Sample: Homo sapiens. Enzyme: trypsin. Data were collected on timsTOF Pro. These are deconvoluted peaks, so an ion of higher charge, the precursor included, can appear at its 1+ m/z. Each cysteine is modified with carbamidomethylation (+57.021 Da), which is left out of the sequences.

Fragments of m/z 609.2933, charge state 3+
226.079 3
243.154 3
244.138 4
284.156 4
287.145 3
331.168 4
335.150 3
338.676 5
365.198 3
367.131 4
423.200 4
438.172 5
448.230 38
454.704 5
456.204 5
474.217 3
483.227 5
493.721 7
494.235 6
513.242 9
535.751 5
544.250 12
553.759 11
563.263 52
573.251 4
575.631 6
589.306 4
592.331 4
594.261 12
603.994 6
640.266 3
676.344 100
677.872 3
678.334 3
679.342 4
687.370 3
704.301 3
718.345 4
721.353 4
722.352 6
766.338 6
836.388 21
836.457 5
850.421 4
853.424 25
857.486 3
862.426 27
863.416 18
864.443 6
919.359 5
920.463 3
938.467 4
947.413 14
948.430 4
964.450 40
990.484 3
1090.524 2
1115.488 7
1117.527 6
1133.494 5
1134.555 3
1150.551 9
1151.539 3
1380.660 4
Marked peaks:
y2 +CR: 335.150
y3 +L: 448.230
y4 +D: 563.263
y5 +L: 676.344
y5++: 338.676
y6 +W: 862.426
y7 +Q: 990.484
b4: 494.235
b6 +LN: 721.353
b7 +D: 836.388
b8 +Q: 964.450
y6-NH3++: 423.200
y8-H2O++: 544.250
b5-H2O: 589.306
b8-NH3: 947.413
b8-NH3++: 474.217
b9-NH3: 1133.494
Best match: EINHLNDQWLDLCR (almost certain, 99%)
Mods: only the fixed ones; Monoisotopic mass: 1824.8577 Da; Mass error: +0.2 ppm; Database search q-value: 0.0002; Observed mass: 1824.858 Da; Order not shown by the fragments: E1-H4, L5-N6, C13-R14